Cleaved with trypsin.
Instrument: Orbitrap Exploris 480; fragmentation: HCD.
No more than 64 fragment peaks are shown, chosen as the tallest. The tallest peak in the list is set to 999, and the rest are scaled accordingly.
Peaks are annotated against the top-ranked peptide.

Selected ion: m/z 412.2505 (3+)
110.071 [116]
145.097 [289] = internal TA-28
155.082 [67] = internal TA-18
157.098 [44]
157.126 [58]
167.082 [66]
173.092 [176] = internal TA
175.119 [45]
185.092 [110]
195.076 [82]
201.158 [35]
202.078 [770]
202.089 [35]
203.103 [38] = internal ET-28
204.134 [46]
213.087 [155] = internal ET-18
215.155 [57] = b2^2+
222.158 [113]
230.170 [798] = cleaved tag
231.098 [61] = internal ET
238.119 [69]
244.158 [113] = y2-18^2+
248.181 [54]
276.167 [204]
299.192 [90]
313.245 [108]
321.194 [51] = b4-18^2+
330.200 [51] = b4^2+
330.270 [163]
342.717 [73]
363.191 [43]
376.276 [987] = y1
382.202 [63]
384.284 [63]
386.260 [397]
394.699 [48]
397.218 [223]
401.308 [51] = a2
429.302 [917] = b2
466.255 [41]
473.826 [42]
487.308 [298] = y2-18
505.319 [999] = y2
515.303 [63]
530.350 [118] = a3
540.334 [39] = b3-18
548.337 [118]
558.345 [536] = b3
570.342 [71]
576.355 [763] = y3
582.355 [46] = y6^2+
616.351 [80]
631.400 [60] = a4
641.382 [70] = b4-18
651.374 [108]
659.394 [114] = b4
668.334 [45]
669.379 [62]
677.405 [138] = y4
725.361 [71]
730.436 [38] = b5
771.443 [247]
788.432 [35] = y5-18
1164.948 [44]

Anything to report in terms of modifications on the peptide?
The answer is yes: a TMT 6/10/11-plex tag on K2 and a TMT 6/10/11-plex tag on K7.

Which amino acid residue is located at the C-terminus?
Lysine, i.e. K.

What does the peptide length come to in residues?
7 residues in total.

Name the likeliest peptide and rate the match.
AK(tmt)ETAEK(tmt)
Estimated confidence: confident, 99%

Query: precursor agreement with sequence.
Theory gives m/z 412.2518; the error is then -3.1 ppm.

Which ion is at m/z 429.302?
m/z 429.302 is assigned as b2, that is, the first 2 residues (AK), charge 1+.